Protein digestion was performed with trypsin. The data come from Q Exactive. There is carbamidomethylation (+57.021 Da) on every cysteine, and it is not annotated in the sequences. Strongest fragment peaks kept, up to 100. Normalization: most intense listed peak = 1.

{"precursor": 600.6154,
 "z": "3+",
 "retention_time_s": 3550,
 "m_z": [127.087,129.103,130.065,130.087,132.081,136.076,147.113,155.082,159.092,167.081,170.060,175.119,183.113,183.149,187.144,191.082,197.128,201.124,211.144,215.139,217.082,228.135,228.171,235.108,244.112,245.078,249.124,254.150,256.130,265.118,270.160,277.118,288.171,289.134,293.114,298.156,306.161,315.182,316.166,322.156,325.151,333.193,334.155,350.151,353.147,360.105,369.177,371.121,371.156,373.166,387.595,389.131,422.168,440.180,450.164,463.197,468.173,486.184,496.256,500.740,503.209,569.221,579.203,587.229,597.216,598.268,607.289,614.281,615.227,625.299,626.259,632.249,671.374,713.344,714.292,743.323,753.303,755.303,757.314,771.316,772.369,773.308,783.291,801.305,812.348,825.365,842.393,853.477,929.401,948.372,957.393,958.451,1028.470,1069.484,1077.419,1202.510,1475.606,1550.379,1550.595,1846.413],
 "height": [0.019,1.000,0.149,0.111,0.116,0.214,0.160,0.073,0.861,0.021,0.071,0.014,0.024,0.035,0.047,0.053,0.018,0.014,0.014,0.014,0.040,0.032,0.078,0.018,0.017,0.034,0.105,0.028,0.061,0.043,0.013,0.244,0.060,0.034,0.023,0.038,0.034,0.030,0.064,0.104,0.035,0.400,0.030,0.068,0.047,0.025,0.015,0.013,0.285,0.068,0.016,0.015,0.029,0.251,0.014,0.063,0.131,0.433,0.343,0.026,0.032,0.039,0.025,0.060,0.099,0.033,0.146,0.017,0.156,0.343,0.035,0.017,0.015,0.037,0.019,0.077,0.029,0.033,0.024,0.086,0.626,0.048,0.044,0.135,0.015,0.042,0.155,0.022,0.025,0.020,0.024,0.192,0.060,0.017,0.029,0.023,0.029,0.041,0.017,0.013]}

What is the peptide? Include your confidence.
VKPGTDDEWFEYWK
Certainty: high

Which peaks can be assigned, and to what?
{"147.113": "y1", "333.193": "y2", "496.256": "y3", "625.299": "y4", "772.369": "y5", "958.451": "y6", "1202.510": "y8", "1475.606": "y11", "228.171": "b2", "713.344": "b7", "842.393": "b8", "1028.470": "b9", "129.103": "y1-H2O", "130.087": "y1-NH3", "315.182": "y2-H2O", "316.166": "y2-NH3", "607.289": "y4-H2O", "1069.484": "y7-H2O", "211.144": "b2-NH3", "183.113": "b4-NH3++", "825.365": "b8-NH3", "127.087": "int(PG-CO)", "155.082": "int(PG)", "217.082": "int(TD)", "245.078": "int(DE)", "249.124": "int(FE-CO)", "256.130": "int(PGT)", "265.118": "int(EY-CO)", "277.118": "int(FE)", "293.114": "int(EY)", "306.161": "int(WF-CO)", "322.156": "int(YW-CO)", "334.155": "int(WF)", "350.151": "int(YW)", "360.105": "int(DDE)", "371.156": "int(PGTD)", "389.131": "int(GTDD)", "422.168": "int(FEY-H2O)", "440.180": "int(FEY)", "463.197": "int(EWF)", "486.184": "int(PGTDD)", "615.227": "int(PGTDDE)", "626.259": "int(WFEY)", "136.076": "imm Y", "159.092": "imm W"}